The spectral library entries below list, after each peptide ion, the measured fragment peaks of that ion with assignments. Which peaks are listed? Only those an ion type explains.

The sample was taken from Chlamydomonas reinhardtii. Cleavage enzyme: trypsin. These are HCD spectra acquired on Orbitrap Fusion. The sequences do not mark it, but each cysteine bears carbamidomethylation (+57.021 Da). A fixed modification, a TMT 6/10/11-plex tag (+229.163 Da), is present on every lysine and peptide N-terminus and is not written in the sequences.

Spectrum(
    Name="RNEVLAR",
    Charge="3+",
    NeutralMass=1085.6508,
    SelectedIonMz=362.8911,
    mzs=[102.055, 112.087, 158.093, 175.119, 229.129, 230.170, 246.156, 315.183, 342.210, 359.241, 364.716, 421.259, 458.312, 483.287, 587.351, 612.331, 701.396, 728.422],
    intensities=[9, 12, 20, 74, 13, 100, 28, 46, 7, 63, 17, 19, 20, 24, 16, 29, 11, 9],
    assignment=["imm. E", "imm. R-NH3", "y1-NH3+", "y1+", "y2-NH3+", "intact tag", "y2+", "b3++", "y3-NH3+", "y3+", "b4++", "b5++", "y4+", "b2-NH3+", "y5+", "b3-NH3+", "y6+", "b4+"]
)
ID confidence: almost certain, 99%

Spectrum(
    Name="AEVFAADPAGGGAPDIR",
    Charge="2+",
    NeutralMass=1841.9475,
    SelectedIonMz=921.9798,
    mzs=[175.119, 213.087, 230.170, 273.212, 288.203, 301.208, 402.254, 411.199, 430.250, 483.256, 500.281, 501.326, 529.319, 676.388, 742.384, 747.426, 818.464, 892.468, 910.476, 913.477, 913.973, 933.490, 1025.503, 1096.539, 1167.577, 1272.643, 1314.648, 1343.688, 1413.715, 1555.771],
    intensities=[11, 2, 14, 4, 57, 8, 4, 3, 21, 6, 7, 5, 18, 17, 2, 15, 10, 4, 100, 12, 15, 74, 4, 5, 7, 2, 9, 3, 3, 4],
    assignment=["y1+", "DP internal", "intact tag", "a1+", "y2+", "b1+", "a2+", "PAGGGA internal", "b2+", "y4-NH3+", "y4+", "a3+", "b3+", "b4+", "y8+", "b5+", "b6+", "y10-H2O+", "y10+", "parent-NH3++", "parent-NH3++ M+1", "b7+", "y11+", "y12+", "y13+", "b12+", "y14+", "b13+", "y15+", "b15+"]
)
ID confidence: almost certain, 99%